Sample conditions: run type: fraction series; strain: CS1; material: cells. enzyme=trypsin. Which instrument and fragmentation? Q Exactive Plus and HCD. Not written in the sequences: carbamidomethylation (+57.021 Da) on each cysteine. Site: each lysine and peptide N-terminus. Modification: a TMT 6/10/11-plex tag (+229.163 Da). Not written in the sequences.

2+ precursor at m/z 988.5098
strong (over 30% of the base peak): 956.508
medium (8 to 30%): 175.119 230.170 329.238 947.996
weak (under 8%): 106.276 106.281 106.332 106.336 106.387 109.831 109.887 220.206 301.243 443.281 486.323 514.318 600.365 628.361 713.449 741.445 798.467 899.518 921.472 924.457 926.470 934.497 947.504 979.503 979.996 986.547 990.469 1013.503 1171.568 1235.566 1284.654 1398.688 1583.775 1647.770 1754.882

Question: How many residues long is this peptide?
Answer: The peptide has 16 residues.

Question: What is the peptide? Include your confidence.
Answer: VNANIGTSPM[+15.9949]LNNTER
Estimated confidence: confident

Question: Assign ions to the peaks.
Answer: {"y1": 175.119, "intact tag": 230.170, "a1": 301.243, "b1": 329.238, "b2": 443.281, "a3": 486.323, "b3": 514.318, "a4": 600.365, "b4": 628.361, "a5": 713.449, "b5": 741.445, "b6": 798.467, "b7": 899.518, "y8-CH4SO": 926.470, "prec-CH4SO^2": 956.508, "prec-H2O^2": 979.503, "prec-NH3^2": 979.996, "b8": 986.547, "y8": 990.469, "y9-CH4SO": 1013.503, "y11-CH4SO": 1171.568, "y11": 1235.566, "y12-CH4SO": 1284.654, "y13-CH4SO": 1398.688, "y15-CH4SO": 1583.775, "y15": 1647.770}